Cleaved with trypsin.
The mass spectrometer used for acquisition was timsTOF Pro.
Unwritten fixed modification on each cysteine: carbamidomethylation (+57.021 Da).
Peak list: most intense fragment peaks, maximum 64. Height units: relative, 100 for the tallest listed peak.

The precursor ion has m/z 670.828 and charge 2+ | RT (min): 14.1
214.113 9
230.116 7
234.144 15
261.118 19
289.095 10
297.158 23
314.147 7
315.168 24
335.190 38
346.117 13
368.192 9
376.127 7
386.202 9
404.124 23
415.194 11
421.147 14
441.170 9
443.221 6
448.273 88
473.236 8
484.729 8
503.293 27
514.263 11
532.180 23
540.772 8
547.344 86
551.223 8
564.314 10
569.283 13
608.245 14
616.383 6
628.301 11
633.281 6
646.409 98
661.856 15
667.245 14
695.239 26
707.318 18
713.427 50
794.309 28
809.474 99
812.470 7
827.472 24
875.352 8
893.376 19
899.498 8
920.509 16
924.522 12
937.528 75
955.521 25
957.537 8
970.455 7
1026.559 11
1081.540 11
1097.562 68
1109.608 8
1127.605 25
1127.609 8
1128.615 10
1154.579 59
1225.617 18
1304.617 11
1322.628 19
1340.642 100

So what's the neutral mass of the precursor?
1339.641 Da [(m/z − 1.00728) × 2].

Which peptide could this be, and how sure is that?
DAGCQYVVLTSK
Match probability: 0.99
Alternative assignments: none close

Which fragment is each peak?
234.144: y2 | 289.095: int(CQ) | 335.190: y3 | 346.117: int(GCQ) | 376.127: a4 | 404.124: b4 | 448.273: y4 | 532.180: b5 | 540.772: y9-NH3²⁺ | 547.344: y5 | 551.223: int(CQYV) | 569.283: y10-NH3²⁺ | 646.409: y6 | 667.245: a6 | 695.239: b6 | 794.309: b7 | 809.474: y7 | 893.376: b8 | 920.509: y8-NH3 | 937.528: y8 | 1097.562: y9 | 1154.579: y10 | 1225.617: y11 | 1340.642: precursor
Likely co-fragmented peptide: NVTAGANPISLQR, 2+, precursor 670.86. Ions: 386.202: b4 | 443.221: b5 | 503.293: y4 | 628.301: b7 | 713.427: y6 | 827.472: y7 | 955.521: y9 | 1026.559: y10 | 1127.609: y11